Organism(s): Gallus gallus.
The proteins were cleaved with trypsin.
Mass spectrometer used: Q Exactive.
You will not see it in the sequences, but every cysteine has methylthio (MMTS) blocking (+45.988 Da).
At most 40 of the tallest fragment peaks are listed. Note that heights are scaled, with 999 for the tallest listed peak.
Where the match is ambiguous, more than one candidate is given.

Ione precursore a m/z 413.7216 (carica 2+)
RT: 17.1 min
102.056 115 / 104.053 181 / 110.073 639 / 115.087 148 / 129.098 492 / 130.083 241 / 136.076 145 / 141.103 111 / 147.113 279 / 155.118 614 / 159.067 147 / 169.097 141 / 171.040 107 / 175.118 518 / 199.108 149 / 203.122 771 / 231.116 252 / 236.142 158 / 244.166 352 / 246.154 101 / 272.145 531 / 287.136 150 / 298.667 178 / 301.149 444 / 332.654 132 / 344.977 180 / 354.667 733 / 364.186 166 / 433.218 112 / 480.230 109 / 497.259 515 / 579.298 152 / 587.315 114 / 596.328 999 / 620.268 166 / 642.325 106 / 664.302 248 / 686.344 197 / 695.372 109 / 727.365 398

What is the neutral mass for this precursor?
In daltons, 825.429, from (m/z − 1.00728) × 2.

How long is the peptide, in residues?
Number of residues: 7.

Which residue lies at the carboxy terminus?
The residue is arginine (R).

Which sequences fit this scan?
VMVNHAR [very high, 99%]

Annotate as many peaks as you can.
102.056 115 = n/a / 104.053 181 = M immonium / 110.073 639 = H immonium / 115.087 148 = n/a / 129.098 492 = n/a / 130.083 241 = n/a / 136.076 145 = n/a / 141.103 111 = n/a / 147.113 279 = n/a / 155.118 614 = n/a / 159.067 147 = n/a / 169.097 141 = n/a / 171.040 107 = n/a / 175.118 518 = y1 / 199.108 149 = n/a / 203.122 771 = a2 / 231.116 252 = b2 / 236.142 158 = n/a / 244.166 352 = n/a / 246.154 101 = y2 / 272.145 531 = n/a / 287.136 150 = n/a / 298.667 178 = y5++ / 301.149 444 = n/a / 332.654 132 = n/a / 344.977 180 = n/a / 354.667 733 = n/a / 364.186 166 = y6++ / 433.218 112 = n/a / 480.230 109 = y4-NH3 / 497.259 515 = y4 / 579.298 152 = y5-NH3 / 587.315 114 = n/a / 596.328 999 = y5 / 620.268 166 = n/a / 642.325 106 = n/a / 664.302 248 = n/a / 686.344 197 = n/a / 695.372 109 = n/a / 727.365 398 = y6

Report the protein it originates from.
Cytochrome c oxidase subunit NDUFA4 (NDUFA4, R4GGZ2), residues 4 to 10.